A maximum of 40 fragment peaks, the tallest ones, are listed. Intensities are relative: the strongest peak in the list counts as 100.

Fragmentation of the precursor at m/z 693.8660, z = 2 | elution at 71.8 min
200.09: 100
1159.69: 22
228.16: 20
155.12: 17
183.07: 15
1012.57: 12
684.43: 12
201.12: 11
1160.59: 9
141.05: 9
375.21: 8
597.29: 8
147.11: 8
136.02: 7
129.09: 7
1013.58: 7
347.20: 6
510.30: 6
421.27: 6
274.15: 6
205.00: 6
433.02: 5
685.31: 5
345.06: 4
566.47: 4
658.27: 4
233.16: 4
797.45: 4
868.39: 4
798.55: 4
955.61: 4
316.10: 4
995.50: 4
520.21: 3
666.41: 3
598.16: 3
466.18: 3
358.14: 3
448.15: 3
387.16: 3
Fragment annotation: 147.11 (y1 +K); 510.30 (y4 +YTV); 597.29 (y5 +S); 684.43 (y6 +S); 797.45 (y7 +I); 868.39 (y8 +A); 955.61 (y9 +S); 1012.57 (y10 +G); 1159.69 (y11 +F); 228.16 (b2 +NI); 375.21 (b3 +F); 129.09 (y1-H2O); 666.41 (y6-H2O); 995.50 (y10-NH3); 358.14 (b3-NH3); 200.09 (a2); 136.02 (Imm-Y); 598.16 (y5+i); 1013.58 (y10+i); 1160.59 (y11+i)
Match: NIFGSAISSYTVK 99%
PTMs: none
Calculated mass: 1385.7191 Da
Error: -1.2 ppm
Bond coverage: 9 of 12
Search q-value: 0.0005
Species: Danio rerio
Observed mass: 1385.717 Da
Order not fixed by the main ion series: N1-I2, Y10-V12

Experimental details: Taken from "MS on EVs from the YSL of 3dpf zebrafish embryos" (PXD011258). Origin (species): Danio rerio. The study characterises extracellular vesicles (exosomes) in zebrafish using CD63-pHluorin as a marker. EVs from cultured zebrafish fibroblasts were profiled first. Then EVs from dissociated 3 dpf embryos expressing CD63-pHluorin in the yolk syncytial layer were enriched by GFP-trap and compared with a background pull-down from non-expressing control embryos. Protease: trypsin. Fragmentation by HCD; spectra measured on LTQ Orbitrap. Expect fragment mass errors of up to 0.5 m/z.